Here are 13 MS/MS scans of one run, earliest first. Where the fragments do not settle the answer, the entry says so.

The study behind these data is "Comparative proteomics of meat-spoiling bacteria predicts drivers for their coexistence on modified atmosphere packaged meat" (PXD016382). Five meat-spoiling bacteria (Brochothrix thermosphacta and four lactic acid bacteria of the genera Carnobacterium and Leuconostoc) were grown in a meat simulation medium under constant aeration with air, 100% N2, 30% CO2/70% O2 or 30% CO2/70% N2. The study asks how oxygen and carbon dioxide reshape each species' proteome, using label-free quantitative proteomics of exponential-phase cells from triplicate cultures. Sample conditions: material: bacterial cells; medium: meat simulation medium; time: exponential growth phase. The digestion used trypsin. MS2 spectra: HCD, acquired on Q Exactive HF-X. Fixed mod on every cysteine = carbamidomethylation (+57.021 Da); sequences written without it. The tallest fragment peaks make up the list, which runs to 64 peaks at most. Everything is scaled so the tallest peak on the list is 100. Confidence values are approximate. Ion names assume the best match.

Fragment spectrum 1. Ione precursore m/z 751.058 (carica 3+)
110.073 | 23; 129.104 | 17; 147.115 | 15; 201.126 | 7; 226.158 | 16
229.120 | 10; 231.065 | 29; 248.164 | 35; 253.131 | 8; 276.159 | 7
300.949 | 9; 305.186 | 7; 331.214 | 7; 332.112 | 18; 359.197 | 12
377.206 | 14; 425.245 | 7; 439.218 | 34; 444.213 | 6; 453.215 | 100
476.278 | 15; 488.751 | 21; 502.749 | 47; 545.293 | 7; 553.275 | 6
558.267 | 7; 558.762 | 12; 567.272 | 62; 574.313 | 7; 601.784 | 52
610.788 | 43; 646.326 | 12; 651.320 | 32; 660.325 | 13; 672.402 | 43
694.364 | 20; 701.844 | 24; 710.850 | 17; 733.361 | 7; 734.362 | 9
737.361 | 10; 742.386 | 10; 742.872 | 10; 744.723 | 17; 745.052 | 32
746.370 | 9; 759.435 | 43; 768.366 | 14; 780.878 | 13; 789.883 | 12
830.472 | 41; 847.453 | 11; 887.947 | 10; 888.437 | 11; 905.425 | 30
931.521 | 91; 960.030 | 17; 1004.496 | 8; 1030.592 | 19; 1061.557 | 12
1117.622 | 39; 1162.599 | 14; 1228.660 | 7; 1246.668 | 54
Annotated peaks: y(1) = 147.115, y(2) = 248.164, y(3) = 377.206, y(4) = 476.278, y(6) = 672.402, y(7) = 759.435, y(8) = 830.472, y(9) = 931.521, y(10) = 1030.592, y(11) = 1117.622, y(12) = 1246.668, y(16)²⁺ = 847.453, y(18)²⁺ = 960.030, b(2) = 231.065, b(3) = 332.112, b(7) = 768.366, b(8) = 905.425, b(8)²⁺ = 453.215, b(9) = 1004.496, b(9)²⁺ = 502.749, b(10)²⁺ = 567.272, b(11)²⁺ = 610.788, b(12)²⁺ = 660.325, b(13)²⁺ = 710.850, b(14)²⁺ = 746.370, b(15)²⁺ = 789.883, b(17)²⁺ = 887.947, y(1)-H2O = 129.104, y(3)-H2O = 359.197, y(12)-H2O = 1228.660, b(8)-H2O²⁺ = 444.213, b(10)-H2O²⁺ = 558.267, b(10)-NH3²⁺ = 558.762, b(11)-H2O²⁺ = 601.784, b(12)-H2O²⁺ = 651.320, b(13)-H2O²⁺ = 701.844, b(14)-H2O²⁺ = 737.361, b(15)-H2O²⁺ = 780.878, parent-H2O³⁺ = 744.723, parent-NH3³⁺ = 745.052, int VT = 201.126, int PK = 226.158, int VE = 229.120, int PVVE = 425.245, int PKPNH = 574.313, imm(H) = 110.073
Assignment: N(deam)DTPKPNHVESVTASPVVETK at M+1
Assignment confidence: high
Molecular formula: C96H156N26O36 | Backbone bonds with an ion: 16 of 20 | Protein match: Biotin carboxyl carrier protein of acetyl-CoA carboxylase (accB, A0A5F0ME15) | Precursor neutral mass: 2250.152 Da (M+1 peak)

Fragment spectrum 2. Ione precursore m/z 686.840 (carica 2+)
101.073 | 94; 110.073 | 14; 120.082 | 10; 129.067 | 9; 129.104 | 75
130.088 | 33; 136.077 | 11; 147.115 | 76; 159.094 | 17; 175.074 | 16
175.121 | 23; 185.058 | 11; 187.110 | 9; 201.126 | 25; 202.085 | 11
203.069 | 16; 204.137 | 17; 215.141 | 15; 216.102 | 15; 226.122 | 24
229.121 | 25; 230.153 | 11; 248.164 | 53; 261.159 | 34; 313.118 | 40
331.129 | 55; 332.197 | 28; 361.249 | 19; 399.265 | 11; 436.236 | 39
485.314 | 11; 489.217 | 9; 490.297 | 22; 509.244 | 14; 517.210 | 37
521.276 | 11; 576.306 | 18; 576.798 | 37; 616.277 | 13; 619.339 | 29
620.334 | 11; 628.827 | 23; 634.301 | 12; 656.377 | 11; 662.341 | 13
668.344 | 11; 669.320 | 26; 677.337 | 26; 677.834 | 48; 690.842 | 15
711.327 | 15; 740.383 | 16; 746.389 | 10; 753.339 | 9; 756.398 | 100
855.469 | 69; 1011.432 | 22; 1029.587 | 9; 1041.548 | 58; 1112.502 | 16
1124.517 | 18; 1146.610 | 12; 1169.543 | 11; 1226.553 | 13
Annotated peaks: y(1) = 147.115, y(2) = 248.164, y(3) = 361.249, y(4) = 490.297, y(5) = 619.339, y(6) = 756.398, y(7) = 855.469, y(8) = 1041.548, y(8)²⁺ = 521.276, y(10)²⁺ = 628.827, b(2) = 203.069, b(3) = 331.129, b(4) = 517.210, b(5) = 616.277, b(6) = 753.339, b(8) = 1011.432, b(9) = 1124.517, y(1)-H2O = 129.104, y(1)-NH3 = 130.088, y(2)-H2O = 230.153, y(9)-H2O²⁺ = 576.306, y(9)-NH3²⁺ = 576.798, b(2)-H2O = 185.058, b(3)-H2O = 313.118, a(2) = 175.074, a(4) = 489.217, parent-H2O²⁺ = 677.337, int LT = 215.141, int SQ = 216.102, int HEEL = 509.244, imm(Q) = 101.073, imm(H) = 110.073, imm(W) = 159.094, parent-H2O²⁺ iso1 = 677.834
Assignment: DSQWVHEELTK at M+1
Assignment confidence: very high
Molecular formula: C60H90N16O21 | Backbone bonds with an ion: 10 of 10 | Protein match: DUF421 domain-containing protein (CKN69_06230, A0A2R8A2P5) | Precursor neutral mass: 1371.665 Da (M+1 peak)

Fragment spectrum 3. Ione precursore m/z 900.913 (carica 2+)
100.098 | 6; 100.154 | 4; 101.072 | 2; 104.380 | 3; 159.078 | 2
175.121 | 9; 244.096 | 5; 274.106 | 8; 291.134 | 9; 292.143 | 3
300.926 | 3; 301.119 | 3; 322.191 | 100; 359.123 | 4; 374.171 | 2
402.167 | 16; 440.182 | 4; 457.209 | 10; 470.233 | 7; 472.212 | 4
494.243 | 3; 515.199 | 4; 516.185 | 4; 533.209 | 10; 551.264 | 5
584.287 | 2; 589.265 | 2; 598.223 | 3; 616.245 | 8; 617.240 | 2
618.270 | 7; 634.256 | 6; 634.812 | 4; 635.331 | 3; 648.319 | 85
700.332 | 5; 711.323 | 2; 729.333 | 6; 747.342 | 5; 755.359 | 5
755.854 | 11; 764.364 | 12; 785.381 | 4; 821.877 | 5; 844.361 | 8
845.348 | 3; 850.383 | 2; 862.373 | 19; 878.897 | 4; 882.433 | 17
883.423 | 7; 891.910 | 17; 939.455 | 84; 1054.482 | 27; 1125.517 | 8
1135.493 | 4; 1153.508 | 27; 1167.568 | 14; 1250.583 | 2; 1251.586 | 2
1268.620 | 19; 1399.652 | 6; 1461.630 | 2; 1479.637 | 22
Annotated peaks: y(1) = 175.121, y(2) = 322.191, y(4) = 494.243, y(5) = 551.264, y(6) = 648.319, y(7) = 785.381, y(8) = 882.433, y(9) = 939.455, y(9)²⁺ = 470.233, y(10) = 1054.482, y(11) = 1167.568, y(11)²⁺ = 584.287, y(12) = 1268.620, y(12)²⁺ = 634.812, y(13) = 1399.652, y(13)²⁺ = 700.332, y(14)²⁺ = 764.364, y(15)²⁺ = 821.877, y(16)²⁺ = 850.383, b(2) = 159.078, b(3) = 274.106, b(4) = 402.167, b(5) = 533.209, b(6) = 634.256, b(7) = 747.342, b(8) = 862.373, b(11) = 1153.508, b(15) = 1479.637, y(12)-NH3 = 1251.586, y(14)-H2O²⁺ = 755.359, y(14)-NH3²⁺ = 755.854, b(5)-H2O = 515.199, b(5)-NH3 = 516.185, b(6)-H2O = 616.245, b(7)-H2O = 729.333, b(8)-H2O = 844.361, b(8)-NH3 = 845.348, b(11)-H2O = 1135.493, b(15)-H2O = 1461.630, a(4) = 374.171, a(11) = 1125.517, parent-H2O²⁺ = 891.910, int DQ = 244.096, int GPH = 292.143, int GDQ = 301.119, imm(Q) = 101.072
Assignment: TGDQMTLDGPHPGGDFR
Assignment confidence: very high
Molecular formula: C75H113N23O27S | Backbone bonds with an ion: 15 of 16 | Precursor neutral mass: 1799.811 Da | Termini: one end was not made by the enzyme

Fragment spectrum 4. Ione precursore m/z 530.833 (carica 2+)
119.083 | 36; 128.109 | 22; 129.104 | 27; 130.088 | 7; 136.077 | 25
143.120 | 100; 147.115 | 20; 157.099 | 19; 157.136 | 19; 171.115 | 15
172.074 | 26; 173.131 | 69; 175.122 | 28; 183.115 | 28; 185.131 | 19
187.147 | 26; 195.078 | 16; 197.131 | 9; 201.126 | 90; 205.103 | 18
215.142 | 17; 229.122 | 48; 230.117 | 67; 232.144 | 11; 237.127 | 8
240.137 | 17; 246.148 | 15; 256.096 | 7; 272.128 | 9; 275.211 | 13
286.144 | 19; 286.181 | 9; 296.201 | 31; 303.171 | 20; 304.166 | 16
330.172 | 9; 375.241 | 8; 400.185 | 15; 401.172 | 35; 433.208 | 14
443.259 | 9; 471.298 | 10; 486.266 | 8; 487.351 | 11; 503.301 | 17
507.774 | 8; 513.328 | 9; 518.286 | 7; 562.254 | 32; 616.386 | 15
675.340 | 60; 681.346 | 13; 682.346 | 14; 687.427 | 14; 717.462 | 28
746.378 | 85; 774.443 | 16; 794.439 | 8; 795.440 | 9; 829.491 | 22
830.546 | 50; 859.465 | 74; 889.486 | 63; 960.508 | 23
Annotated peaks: y(1) = 147.115, y(2) = 275.211, y(6) = 717.462, y(7) = 830.546, b(2) = 230.117, y(1)-H2O = 129.104, y(1)-NH3 = 130.088, y(8)-NH3²⁺ = 471.298
Assignment: TQLSELLKK at M+1
Assignment confidence: low
Precursor neutral mass: 1059.651 Da (M+1 peak)

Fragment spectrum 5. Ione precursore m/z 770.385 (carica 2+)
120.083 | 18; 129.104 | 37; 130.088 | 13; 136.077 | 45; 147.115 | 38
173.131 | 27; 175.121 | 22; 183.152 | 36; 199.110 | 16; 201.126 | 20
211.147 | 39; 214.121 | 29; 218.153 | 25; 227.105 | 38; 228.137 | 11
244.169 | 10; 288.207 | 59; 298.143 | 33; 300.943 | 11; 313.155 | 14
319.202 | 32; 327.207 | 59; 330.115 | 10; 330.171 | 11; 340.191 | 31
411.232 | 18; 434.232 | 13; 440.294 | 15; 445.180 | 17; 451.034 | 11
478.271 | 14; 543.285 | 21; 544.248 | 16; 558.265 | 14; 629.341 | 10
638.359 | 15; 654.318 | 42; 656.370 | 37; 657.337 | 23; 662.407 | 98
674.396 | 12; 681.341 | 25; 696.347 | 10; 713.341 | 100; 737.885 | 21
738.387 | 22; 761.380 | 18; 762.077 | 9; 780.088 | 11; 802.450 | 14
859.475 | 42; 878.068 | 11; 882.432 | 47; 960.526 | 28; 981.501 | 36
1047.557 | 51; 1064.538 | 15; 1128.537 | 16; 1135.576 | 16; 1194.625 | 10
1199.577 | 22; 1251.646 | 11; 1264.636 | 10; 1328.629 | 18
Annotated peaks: y(1) = 147.115, y(2) = 218.153, y(3) = 319.202, y(4) = 434.232, y(6) = 654.318, y(8) = 882.432, y(9) = 981.501, y(10) = 1128.537, y(11) = 1199.577, y(12) = 1328.629, y(13)²⁺ = 713.341, b(2) = 211.147, b(3) = 340.191, b(4) = 411.232, b(5) = 558.265, b(6) = 657.337, y(1)-H2O = 129.104, y(1)-NH3 = 130.088, y(2)-NH3 = 201.126, y(10)-CH4SO = 1064.538, y(11)-CH4SO = 1135.576, y(13)-CH4SO²⁺ = 681.341, a(2) = 183.152, a(6) = 629.341, parent-CH4SO²⁺ = 737.885, int PEA = 298.143, int PEAM(ox) = 445.180, int PEAM(ox)V = 544.248, imm(Y) = 136.077, parent-CH4SO²⁺ iso1 = 738.387
Assignment: LPEAM(ox)VIDGYDTAK at M+1
Assignment confidence: very high
Molecular formula: C67H107N15O24S | Backbone bonds with an ion: 11 of 13 | Protein match: ADP-dependent (S)-NAD(P)H-hydrate dehydratase (nnrD, A0A5F0MD83) | Precursor neutral mass: 1538.755 Da (M+1 peak)

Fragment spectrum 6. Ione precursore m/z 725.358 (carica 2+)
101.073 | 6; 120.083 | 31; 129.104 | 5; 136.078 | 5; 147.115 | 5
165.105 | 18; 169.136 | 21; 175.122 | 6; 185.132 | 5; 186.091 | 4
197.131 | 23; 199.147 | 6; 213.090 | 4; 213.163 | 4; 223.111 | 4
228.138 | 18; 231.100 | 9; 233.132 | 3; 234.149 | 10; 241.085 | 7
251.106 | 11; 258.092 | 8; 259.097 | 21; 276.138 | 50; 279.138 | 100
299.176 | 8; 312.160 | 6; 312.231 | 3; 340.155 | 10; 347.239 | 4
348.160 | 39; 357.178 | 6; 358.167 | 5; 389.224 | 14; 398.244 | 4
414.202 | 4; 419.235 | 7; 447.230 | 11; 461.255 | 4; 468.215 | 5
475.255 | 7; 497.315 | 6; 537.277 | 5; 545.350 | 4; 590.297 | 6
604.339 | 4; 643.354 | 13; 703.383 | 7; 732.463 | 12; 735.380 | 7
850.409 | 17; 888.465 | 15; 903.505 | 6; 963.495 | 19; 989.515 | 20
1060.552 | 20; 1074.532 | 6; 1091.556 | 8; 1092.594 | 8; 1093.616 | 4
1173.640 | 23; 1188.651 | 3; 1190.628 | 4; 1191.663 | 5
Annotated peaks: y(1) = 147.115, y(2) = 234.149, y(5) = 604.339, y(6) = 735.380, y(7) = 850.409, y(8) = 963.495, y(9) = 1091.556, y(10) = 1190.628, b(2) = 259.097, b(3) = 358.167, y(1)-H2O = 129.104, y(9)-NH3 = 1074.532, y(9)-H2O²⁺ = 537.277, b(2)-H2O = 241.085, b(3)-H2O = 340.155, b(4)-H2O = 468.215, a(2) = 231.100, imm(Q) = 101.073
Assignment: EEVQLDMEQISK at M+1
Assignment confidence: very high
Molecular formula: C60H101N15O24S | Backbone bonds with an ion: 8 of 11 | Precursor neutral mass: 1448.701 Da (M+1 peak)

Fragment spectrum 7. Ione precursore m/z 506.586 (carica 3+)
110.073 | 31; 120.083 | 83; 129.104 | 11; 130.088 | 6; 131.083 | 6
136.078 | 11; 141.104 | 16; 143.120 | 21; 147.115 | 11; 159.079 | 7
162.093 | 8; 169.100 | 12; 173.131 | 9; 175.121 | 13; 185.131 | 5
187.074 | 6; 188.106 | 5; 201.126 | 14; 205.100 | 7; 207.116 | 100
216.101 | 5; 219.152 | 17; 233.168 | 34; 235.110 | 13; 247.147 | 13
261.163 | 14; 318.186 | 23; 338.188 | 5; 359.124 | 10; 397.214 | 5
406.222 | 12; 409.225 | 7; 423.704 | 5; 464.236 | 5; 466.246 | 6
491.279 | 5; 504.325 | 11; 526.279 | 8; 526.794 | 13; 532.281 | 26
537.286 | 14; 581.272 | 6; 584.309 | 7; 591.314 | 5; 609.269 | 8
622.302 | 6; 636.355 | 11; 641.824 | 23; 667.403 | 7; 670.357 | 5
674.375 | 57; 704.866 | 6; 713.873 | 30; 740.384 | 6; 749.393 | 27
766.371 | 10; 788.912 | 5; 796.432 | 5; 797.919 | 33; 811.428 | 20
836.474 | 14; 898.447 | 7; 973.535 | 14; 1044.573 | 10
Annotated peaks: y(1) = 175.121, y(4) = 464.236, y(6) = 674.375, y(7) = 811.428, y(7)²⁺ = 406.222, y(9)²⁺ = 491.279, y(10)²⁺ = 526.794, y(11)²⁺ = 584.309, y(12)²⁺ = 641.824, b(2) = 235.110, y(7)-H2O²⁺ = 397.214, a(2) = 207.116, int DA-CO = 159.079, int LA = 185.131, int DA = 187.074, int DDAG = 359.124, imm(H) = 110.073, imm(F) = 120.083
Assignment: SFDDAGLHPLAMSR at M+1
Assignment confidence: very high
Molecular formula: C65H101N19O21S | Backbone bonds with an ion: 8 of 13 | Protein match: Na+/H+ antiporter NhaC (nhaC, A0AAW8R4T2) | Precursor neutral mass: 1516.736 Da (M+1 peak)

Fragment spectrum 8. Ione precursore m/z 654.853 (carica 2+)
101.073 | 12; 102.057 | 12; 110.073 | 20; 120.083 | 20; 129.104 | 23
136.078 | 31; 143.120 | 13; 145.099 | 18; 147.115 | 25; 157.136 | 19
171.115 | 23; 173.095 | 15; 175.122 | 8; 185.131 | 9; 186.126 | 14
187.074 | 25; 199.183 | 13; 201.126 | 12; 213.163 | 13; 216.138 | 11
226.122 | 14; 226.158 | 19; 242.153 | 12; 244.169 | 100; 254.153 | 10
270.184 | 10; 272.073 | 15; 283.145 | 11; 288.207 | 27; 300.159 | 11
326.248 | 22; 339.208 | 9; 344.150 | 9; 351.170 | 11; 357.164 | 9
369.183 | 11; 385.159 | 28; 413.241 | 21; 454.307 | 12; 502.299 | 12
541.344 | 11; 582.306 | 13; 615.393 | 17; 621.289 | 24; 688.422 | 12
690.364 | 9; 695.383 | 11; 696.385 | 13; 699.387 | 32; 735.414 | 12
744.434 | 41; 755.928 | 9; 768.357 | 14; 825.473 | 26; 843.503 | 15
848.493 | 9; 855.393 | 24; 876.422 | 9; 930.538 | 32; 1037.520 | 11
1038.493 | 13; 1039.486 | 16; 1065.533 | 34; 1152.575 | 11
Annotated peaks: y(1) = 147.115, y(2) = 244.169, y(4) = 454.307, y(5) = 541.344, y(7) = 825.473, y(7)²⁺ = 413.241, b(2) = 272.073, b(3) = 385.159, b(5) = 621.289, b(6) = 768.357, b(7) = 855.393, b(9) = 1065.533, y(1)-H2O = 129.104, y(2)-H2O = 226.158, a(3) = 357.164, imm(H) = 110.073, imm(F) = 120.083
Assignment: CQ(-nh3)LVHFSPLPK
Assignment confidence: moderate
Precursor neutral mass: 1307.691 Da

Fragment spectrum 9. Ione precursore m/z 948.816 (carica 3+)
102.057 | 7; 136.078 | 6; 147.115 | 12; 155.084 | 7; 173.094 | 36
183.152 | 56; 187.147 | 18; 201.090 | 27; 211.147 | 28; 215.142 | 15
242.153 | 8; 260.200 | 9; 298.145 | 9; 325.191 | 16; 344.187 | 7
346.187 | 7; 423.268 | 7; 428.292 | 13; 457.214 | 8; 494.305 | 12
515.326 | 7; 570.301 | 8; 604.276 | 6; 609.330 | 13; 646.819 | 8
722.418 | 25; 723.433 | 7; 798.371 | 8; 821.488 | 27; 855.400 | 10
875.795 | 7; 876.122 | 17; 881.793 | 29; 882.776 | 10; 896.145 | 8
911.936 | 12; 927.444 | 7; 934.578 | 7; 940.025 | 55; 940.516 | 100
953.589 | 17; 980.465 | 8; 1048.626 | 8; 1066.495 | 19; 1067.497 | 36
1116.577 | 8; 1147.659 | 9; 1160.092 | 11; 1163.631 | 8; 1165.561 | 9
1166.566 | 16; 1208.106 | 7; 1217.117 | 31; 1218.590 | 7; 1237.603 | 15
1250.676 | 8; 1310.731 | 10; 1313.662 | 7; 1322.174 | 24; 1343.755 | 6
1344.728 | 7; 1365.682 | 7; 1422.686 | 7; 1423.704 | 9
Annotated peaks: y(1) = 147.115, y(2) = 260.200, y(3) = 423.268, y(4) = 494.305, y(5) = 609.330, y(6) = 722.418, y(7) = 821.488, y(8) = 934.578, y(9) = 1048.626, y(10) = 1163.631, y(11) = 1250.676, y(20)²⁺ = 1116.577, y(21)²⁺ = 1160.092, y(22)²⁺ = 1217.117, y(24)²⁺ = 1322.174, y(24)³⁺ = 881.793, b(2) = 201.090, b(3) = 298.145, y(22)-H2O²⁺ = 1208.106, y(24)-NH3²⁺ = 1313.662, b(22)-H2O²⁺ = 1166.566, a(2) = 173.094, int PIN = 325.191, imm(E) = 102.057, imm(Y) = 136.078
Assignment: AEPINSGLVDHTEETSDNLVIDAYLK at M+1
Assignment confidence: very high
Molecular formula: C123H195N31O46 | Backbone bonds with an ion: 16 of 25 | Protein match: Peptidoglycan glycosyltransferase (CKN69_10375, A0A7Z8CZ41) | Precursor neutral mass: 2843.426 Da (M+1 peak)

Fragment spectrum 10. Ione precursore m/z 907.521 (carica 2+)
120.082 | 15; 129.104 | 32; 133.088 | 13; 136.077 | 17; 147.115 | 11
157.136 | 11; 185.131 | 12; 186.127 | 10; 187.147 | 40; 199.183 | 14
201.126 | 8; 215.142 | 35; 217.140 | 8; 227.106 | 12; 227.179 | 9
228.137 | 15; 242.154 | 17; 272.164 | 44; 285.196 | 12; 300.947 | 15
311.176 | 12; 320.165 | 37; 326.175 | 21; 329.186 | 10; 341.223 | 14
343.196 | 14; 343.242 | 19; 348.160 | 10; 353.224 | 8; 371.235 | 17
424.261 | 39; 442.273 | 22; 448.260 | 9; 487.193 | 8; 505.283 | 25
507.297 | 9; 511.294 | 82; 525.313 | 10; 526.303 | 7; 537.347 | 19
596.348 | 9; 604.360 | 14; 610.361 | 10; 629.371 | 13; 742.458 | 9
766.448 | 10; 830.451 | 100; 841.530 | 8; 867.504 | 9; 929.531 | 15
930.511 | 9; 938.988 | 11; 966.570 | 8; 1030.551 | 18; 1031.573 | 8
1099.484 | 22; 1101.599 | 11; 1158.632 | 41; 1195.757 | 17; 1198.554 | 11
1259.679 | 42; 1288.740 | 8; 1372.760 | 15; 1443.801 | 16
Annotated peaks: y(3) = 320.165, y(4) = 448.260, y(5) = 505.283, y(6) = 604.360, y(8) = 830.451, y(9) = 929.531, y(11) = 1101.599, y(12) = 1158.632, y(13) = 1259.679, y(14) = 1372.760, y(15) = 1443.801, b(2) = 215.142, b(3) = 272.164, b(4) = 371.235, b(5) = 442.273, b(4)-H2O = 353.224, b(5)-H2O = 424.261, b(6)-H2O = 537.347, b(9)-H2O = 766.448, b(10)-H2O = 867.504, b(11)-H2O = 966.570, a(2) = 187.147, int AL-CO = 157.136, int AL = 185.131, int GK = 186.127, int TV = 201.126, int PE = 227.106, int GVA = 228.137, int VGK = 285.196, int VPE = 326.175, int GATV = 329.186, int IGVA = 341.223, int PEVGK = 511.294, imm(F) = 120.082
Assignment: TIGVALTGATVPEVGKPGF
Assignment confidence: very high
Molecular formula: C83H136N20O25 | Backbone bonds with an ion: 13 of 18 | Protein match: DhaKLM operon coactivator DhaQ (CKN69_02455, A0A4R9CMS6) | Precursor neutral mass: 1813.027 Da | Termini: one end was not made by the enzyme

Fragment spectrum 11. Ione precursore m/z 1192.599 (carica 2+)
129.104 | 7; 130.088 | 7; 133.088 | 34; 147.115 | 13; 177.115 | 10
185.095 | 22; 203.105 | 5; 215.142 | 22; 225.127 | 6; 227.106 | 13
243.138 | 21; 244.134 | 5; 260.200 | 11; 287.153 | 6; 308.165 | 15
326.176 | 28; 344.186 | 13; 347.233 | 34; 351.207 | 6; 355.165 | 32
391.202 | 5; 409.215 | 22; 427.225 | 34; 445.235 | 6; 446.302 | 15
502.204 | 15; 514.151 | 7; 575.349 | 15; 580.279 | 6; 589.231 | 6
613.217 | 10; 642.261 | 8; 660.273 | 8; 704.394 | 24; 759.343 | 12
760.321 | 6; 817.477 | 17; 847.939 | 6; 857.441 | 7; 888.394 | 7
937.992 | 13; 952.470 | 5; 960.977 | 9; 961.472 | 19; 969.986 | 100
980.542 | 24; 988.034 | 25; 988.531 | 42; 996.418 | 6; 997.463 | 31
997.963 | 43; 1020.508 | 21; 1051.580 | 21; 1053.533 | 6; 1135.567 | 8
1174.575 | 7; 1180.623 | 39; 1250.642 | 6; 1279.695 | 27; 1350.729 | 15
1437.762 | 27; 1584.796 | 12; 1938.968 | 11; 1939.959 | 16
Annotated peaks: y(1) = 147.115, y(2) = 260.200, y(3) = 347.233, y(4) = 446.302, y(5) = 575.349, y(6) = 704.394, y(7) = 817.477, y(8) = 980.542, y(9) = 1051.580, y(10) = 1180.623, y(11) = 1279.695, y(12) = 1350.729, y(13) = 1437.762, y(14) = 1584.796, y(17) = 1938.968, y(17)²⁺ = 969.986, y(18)²⁺ = 1020.508, b(2) = 243.138, b(3) = 344.186, b(4) = 445.235, y(1)-H2O = 129.104, y(1)-NH3 = 130.088, y(17)-H2O²⁺ = 960.977, y(17)-NH3²⁺ = 961.472, b(2)-H2O = 225.127, b(3)-H2O = 326.176, b(4)-H2O = 427.225, a(2) = 215.142, int TT-H2O = 185.095, int TT = 203.105, int PE = 227.106, int PEQ = 355.165, int PEQM(ox) = 502.204, int PEQM(ox)SA = 660.273, y(17) iso1 = 1939.959
Assignment: EITTPEQM(ox)SAVEAYIEEVSLK at M+1
Assignment confidence: very high
Molecular formula: C103H167N23O39S | Backbone bonds with an ion: 17 of 20 | Protein match: Leucine--tRNA ligase (leuS, A0AAW8RHJ0) | Precursor neutral mass: 2383.183 Da (M+1 peak)

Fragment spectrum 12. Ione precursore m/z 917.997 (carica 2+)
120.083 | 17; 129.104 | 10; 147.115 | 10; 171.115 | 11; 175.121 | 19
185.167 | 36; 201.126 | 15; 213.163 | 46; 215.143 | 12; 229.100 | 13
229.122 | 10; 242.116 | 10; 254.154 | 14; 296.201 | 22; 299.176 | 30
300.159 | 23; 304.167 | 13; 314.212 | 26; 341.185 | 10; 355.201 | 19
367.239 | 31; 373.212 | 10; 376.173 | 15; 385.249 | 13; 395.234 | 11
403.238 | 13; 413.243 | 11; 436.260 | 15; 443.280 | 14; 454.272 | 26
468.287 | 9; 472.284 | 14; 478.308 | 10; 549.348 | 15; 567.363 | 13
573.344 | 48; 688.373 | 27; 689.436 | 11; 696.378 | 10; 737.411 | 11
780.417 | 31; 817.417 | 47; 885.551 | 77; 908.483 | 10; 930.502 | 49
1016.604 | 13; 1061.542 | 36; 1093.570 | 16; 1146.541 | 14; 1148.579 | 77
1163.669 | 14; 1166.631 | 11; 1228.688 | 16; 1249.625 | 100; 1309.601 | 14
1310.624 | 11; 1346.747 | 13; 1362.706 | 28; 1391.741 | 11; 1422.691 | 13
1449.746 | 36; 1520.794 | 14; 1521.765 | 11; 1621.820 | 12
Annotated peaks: y(1) = 175.121, y(2) = 304.167, y(3) = 403.238, y(5) = 573.344, y(6) = 688.373, y(7) = 817.417, y(8) = 930.502, y(9) = 1061.542, y(10) = 1148.579, y(11) = 1249.625, y(12) = 1362.706, y(13) = 1449.746, y(14) = 1520.794, y(15) = 1621.820, b(2) = 213.163, b(3) = 314.212, b(4) = 385.249, b(5) = 472.284, b(3)-H2O = 296.201, b(4)-H2O = 367.239, b(5)-H2O = 454.272, b(6)-H2O = 567.363, a(2) = 185.167, int GL = 171.115, int SL = 201.126, int LT = 215.143, int VE = 229.122, int LTAS = 373.212
Assignment: VLTASLTSMIEDGLVER at M+1
Assignment confidence: very high
Molecular formula: C78H136N20O28S | Backbone bonds with an ion: 14 of 16 | Protein match: Transcriptional regulator (CKN69_06505, A0A2R8A2V3) | Precursor neutral mass: 1833.979 Da (M+1 peak)

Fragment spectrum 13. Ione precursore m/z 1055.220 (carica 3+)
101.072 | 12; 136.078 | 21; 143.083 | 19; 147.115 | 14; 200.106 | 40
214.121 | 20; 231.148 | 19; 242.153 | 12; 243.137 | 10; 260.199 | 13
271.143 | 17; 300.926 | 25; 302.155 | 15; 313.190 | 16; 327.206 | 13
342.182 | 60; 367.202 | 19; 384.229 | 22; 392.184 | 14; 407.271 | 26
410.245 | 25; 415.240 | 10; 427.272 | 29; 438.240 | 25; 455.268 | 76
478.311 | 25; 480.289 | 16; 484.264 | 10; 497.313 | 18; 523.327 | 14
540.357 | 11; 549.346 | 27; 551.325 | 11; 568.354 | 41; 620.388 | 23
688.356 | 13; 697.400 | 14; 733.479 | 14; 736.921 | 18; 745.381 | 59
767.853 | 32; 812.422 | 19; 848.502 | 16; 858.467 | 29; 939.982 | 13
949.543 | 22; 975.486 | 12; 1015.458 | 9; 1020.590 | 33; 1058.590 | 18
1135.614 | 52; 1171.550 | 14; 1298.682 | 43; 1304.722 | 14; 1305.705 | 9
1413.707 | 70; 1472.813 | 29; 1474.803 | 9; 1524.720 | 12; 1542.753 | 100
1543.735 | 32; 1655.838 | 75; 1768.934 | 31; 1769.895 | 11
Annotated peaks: y(1) = 147.115, y(6) = 688.356, y(7) = 745.381, y(8) = 858.467, y(10) = 1058.590, y(14) = 1472.813, y(14)²⁺ = 736.921, y(17)²⁺ = 939.982, b(12) = 1171.550, imm(Q) = 101.072, imm(Y) = 136.078
Assignment: GVPGGQM(ox)INTAEIENYPGFLSILGPELSDK at M+1
Assignment confidence: moderate
Alternatives: GVP(ox)GGQMINTAEIENYPGFLSILGPELSDK at M+1 [very low]
Precursor neutral mass: 3162.638 Da (M+1 peak)